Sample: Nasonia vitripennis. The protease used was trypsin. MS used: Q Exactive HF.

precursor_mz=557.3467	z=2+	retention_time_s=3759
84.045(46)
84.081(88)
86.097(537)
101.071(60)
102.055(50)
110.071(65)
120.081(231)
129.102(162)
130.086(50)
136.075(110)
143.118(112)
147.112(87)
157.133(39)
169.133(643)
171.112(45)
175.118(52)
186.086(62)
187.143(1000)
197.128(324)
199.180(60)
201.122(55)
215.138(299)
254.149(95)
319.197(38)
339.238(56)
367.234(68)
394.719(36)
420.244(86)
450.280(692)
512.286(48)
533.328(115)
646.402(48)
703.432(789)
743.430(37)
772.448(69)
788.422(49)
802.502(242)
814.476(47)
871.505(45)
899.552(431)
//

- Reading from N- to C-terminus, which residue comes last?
  Lysine, symbol K.

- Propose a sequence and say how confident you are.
  TLPVGILTTAK (0.99)

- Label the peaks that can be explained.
  Imm-K-17 (84.081), Imm-L/I (86.097), y1-18 (129.102), y1-17 (130.086), int(GI-28) (143.118), y1 (147.112), int(GI) (171.112), a2 (187.143), b2-18 (197.128), y2-17 (201.122), b2 (215.138), int(PVG) (254.149), y3 (319.197), int(LPVG) (367.234), y4 (420.244), y9(2+) (450.280), y5 (533.328), y7 (703.432), y8 (802.502), y9 (899.552)